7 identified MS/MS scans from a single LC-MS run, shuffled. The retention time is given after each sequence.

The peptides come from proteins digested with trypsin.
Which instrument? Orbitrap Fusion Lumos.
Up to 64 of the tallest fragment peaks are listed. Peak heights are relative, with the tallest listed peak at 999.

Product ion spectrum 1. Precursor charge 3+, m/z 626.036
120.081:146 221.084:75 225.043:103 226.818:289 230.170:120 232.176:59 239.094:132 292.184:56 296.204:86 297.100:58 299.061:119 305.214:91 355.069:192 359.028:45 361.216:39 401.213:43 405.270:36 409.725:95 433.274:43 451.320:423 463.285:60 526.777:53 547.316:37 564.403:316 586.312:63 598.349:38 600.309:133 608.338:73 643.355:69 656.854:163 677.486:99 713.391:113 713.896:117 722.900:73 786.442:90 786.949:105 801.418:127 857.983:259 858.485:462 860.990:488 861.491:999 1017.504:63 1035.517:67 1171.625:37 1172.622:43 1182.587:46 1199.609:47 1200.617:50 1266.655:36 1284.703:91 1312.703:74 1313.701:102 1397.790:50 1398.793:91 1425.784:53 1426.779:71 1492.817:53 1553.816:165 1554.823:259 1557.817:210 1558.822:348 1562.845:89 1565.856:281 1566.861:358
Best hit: (tmtpro)-GANRDFSFIIK(tmtpro) (99%)
Matched peaks:
m/z 120.081: F immonium
m/z 305.214: tag ion
m/z 401.213: b5-NH3^2
m/z 409.725: b5^2
m/z 433.274: b2
m/z 451.320: y1
m/z 526.777: b7^2
m/z 547.316: b3
m/z 564.403: y2
m/z 600.309: b8^2
m/z 656.854: b9^2
m/z 677.486: y3
m/z 713.391: b10^2
m/z 713.896: y9-NH3^2
m/z 801.418: b5-NH3
m/z 1035.517: b7-NH3
m/z 1171.625: a8
m/z 1172.622: a8 iso1
m/z 1182.587: b8-NH3
m/z 1199.609: b8
m/z 1200.617: b8 iso1
m/z 1284.703: a9
m/z 1312.703: b9
m/z 1313.701: b9 iso1
m/z 1397.790: a10
m/z 1425.784: b10
m/z 1426.779: b10 iso1
RT (min): 72.5

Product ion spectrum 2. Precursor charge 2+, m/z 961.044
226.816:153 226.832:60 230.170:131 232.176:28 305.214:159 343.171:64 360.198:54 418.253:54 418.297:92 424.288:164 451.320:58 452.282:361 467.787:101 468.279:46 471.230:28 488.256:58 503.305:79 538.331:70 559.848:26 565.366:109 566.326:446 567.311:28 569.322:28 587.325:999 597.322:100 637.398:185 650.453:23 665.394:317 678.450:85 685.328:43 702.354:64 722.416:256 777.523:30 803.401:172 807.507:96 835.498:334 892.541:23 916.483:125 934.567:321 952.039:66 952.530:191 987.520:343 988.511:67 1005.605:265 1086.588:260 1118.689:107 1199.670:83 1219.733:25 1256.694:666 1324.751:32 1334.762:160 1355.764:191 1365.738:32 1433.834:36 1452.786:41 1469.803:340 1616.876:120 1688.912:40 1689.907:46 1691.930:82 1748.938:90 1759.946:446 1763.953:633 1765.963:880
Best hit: (tmtpro)-FNVGLVAITDVQNAR (99%)
Matched peaks:
m/z 305.214: tag ion
m/z 343.171: y3-NH3
m/z 360.198: y3
m/z 424.288: a1
m/z 452.282: b1
m/z 471.230: y4-NH3
m/z 488.256: y4
m/z 538.331: a2
m/z 566.326: b2
m/z 587.325: y5
m/z 637.398: a3
m/z 665.394: b3
m/z 685.328: y6-NH3
m/z 702.354: y6
m/z 722.416: b4
m/z 803.401: y7
m/z 807.507: a5
m/z 835.498: b5
m/z 916.483: y8
m/z 934.567: b6
m/z 952.039: prec-H2O^2
m/z 952.530: prec-NH3^2
m/z 987.520: y9
m/z 1005.605: b7
m/z 1086.588: y10
m/z 1118.689: b8
m/z 1199.670: y11
m/z 1219.733: b9
m/z 1256.694: y12
m/z 1334.762: b10
m/z 1355.764: y13
m/z 1433.834: b11
m/z 1452.786: y14-NH3
m/z 1469.803: y14
RT (min): 84.5

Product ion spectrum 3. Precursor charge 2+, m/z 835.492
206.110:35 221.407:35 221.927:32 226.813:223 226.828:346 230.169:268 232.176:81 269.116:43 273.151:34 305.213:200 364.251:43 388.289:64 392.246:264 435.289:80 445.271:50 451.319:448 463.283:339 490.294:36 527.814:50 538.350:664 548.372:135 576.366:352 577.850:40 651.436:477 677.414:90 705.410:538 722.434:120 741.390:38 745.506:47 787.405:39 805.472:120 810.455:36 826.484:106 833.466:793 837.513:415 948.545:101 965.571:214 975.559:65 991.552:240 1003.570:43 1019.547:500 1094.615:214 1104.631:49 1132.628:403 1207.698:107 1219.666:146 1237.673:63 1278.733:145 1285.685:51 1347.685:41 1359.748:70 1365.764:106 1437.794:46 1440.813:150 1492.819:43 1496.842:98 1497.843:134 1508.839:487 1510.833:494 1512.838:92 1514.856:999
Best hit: (tmtpro)-SALEQWLSK(tmtpro) (99%)
Matched peaks:
m/z 305.213: tag ion
m/z 364.251: a1
m/z 392.246: b1
m/z 435.289: a2
m/z 445.271: b2-H2O
m/z 451.319: y1
m/z 463.283: b2
m/z 538.350: y2
m/z 548.372: a3
m/z 576.366: b3
m/z 651.436: y3
m/z 677.414: a4
m/z 705.410: b4
m/z 805.472: a5
m/z 826.484: prec-H2O^2
m/z 833.466: b5
m/z 837.513: y4
m/z 948.545: y5-NH3
m/z 965.571: y5
m/z 991.552: a6
m/z 1019.547: b6
m/z 1094.615: y6
m/z 1104.631: a7
m/z 1132.628: b7
m/z 1207.698: y7
m/z 1219.666: b8
m/z 1278.733: y8
RT (min): 82.9

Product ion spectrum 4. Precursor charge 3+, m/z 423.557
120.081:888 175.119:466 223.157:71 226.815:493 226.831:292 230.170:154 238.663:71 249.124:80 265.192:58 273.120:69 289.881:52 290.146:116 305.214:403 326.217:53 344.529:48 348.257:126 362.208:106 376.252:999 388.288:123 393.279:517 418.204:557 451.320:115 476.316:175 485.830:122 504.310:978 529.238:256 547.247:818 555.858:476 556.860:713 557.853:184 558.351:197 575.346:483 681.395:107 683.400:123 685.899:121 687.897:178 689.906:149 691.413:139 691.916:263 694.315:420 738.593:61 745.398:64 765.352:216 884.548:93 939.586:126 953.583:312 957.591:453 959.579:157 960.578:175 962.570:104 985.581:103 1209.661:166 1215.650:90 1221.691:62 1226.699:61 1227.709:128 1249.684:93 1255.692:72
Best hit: (tmtpro)-AQAFEQDR (99%)
Matched peaks:
m/z 120.081: F immonium
m/z 175.119: y1
m/z 273.120: y2-NH3
m/z 290.146: y2
m/z 305.214: tag ion
m/z 348.257: a1
m/z 376.252: b1
m/z 418.204: y3
m/z 476.316: a2
m/z 504.310: b2
m/z 529.238: y4-H2O
m/z 547.247: y4
m/z 575.346: b3
m/z 694.315: y5
m/z 765.352: y6
RT (min): 39.8

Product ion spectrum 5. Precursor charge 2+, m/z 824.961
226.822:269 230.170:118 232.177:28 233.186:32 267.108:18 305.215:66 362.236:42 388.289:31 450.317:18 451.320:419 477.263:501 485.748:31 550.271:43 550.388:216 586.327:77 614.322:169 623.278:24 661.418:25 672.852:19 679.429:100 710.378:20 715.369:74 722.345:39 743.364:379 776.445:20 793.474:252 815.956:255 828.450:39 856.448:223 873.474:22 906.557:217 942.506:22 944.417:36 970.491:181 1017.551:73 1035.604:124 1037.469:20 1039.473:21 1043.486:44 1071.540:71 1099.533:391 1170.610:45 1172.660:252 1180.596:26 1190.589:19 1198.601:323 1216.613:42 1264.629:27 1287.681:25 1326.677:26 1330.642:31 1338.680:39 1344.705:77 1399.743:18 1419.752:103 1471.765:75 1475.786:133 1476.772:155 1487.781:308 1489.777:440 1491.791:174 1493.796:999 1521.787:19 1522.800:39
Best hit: (tmtpro)-GDHELNEVK(tmtpro) (99%)
Matched peaks:
m/z 267.108: internal HE
m/z 305.215: tag ion
m/z 362.236: b1
m/z 451.320: y1
m/z 477.263: b2
m/z 485.748: b6^2
m/z 550.271: b7^2
m/z 550.388: y2
m/z 586.327: a3
m/z 614.322: b3
m/z 661.418: y3-H2O
m/z 679.429: y3
m/z 715.369: a4
m/z 743.364: b4
m/z 776.445: y4-NH3
m/z 793.474: y4
m/z 815.956: prec-H2O^2
m/z 828.450: a5
m/z 856.448: b5
m/z 906.557: y5
m/z 970.491: b6
m/z 1035.604: y6
m/z 1071.540: a7
m/z 1099.533: b7
m/z 1170.610: a8
m/z 1172.660: y7
m/z 1180.596: b8-H2O
m/z 1198.601: b8
m/z 1287.681: y8
RT (min): 42.4

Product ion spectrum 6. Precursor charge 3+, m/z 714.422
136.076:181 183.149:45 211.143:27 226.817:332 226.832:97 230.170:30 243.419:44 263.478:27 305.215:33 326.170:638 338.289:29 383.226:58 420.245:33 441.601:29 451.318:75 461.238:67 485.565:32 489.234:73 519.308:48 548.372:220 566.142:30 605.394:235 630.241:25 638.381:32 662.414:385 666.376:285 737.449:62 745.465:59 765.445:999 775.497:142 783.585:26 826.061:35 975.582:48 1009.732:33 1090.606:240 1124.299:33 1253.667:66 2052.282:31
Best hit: (tmtpro)-DVFVPIDYIIGGPK(tmtpro) (99%)
Matched peaks:
m/z 136.076: Y immonium
m/z 183.149: internal PI-CO
m/z 211.143: internal PI
m/z 305.215: tag ion
m/z 326.170: internal PID
m/z 420.245: b1
m/z 451.318: y1
m/z 489.234: internal PIDY
m/z 519.308: b2
m/z 548.372: y2
m/z 605.394: y3
m/z 638.381: a3
m/z 662.414: y4
m/z 666.376: b3
m/z 737.449: a4
m/z 765.445: b4
m/z 775.497: y5
m/z 975.582: b6
m/z 1090.606: b7
m/z 1253.667: b8
RT (min): 92.5

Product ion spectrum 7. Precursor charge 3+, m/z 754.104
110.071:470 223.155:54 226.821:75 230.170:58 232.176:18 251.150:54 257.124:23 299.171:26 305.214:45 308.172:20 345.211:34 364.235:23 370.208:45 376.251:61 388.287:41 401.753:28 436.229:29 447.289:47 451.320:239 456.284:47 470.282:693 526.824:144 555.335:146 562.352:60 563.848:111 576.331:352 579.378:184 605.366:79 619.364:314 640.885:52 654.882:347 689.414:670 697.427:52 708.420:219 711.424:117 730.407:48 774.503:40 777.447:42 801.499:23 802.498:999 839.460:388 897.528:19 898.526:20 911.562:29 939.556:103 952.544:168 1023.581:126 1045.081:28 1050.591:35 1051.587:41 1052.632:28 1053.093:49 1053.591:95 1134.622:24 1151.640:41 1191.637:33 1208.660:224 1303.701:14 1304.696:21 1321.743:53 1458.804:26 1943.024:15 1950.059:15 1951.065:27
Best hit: (tmtpro)-AAEIIHIGQAIMEQK(tmtpro) (99%)
Matched peaks:
m/z 110.071: H immonium
m/z 223.155: internal IH-CO
m/z 251.150: internal IH
m/z 257.124: internal GQA
m/z 299.171: internal IGQ
m/z 305.214: tag ion
m/z 308.172: internal HIG
m/z 364.235: internal IIH
m/z 370.208: internal IGQA
m/z 376.251: b1
m/z 436.229: internal HIGQ
m/z 447.289: b2
m/z 451.320: y1
m/z 470.282: b6^2
m/z 526.824: b7^2
m/z 555.335: b8^2
m/z 562.352: y2-NH3
m/z 576.331: b3
m/z 579.378: y2
m/z 619.364: b9^2
m/z 654.882: b10^2
m/z 689.414: b4
m/z 708.420: y3
m/z 711.424: b11^2
m/z 774.503: a5
m/z 777.447: y11-H2O^2
m/z 802.498: b5
m/z 839.460: y4
m/z 911.562: a6
m/z 939.556: b6
m/z 952.544: y5
m/z 1023.581: y6
m/z 1052.632: b7
m/z 1134.622: y7-NH3
m/z 1151.640: y7
m/z 1191.637: y8-NH3
m/z 1208.660: y8
m/z 1321.743: y9
m/z 1458.804: y10
RT (min): 87.1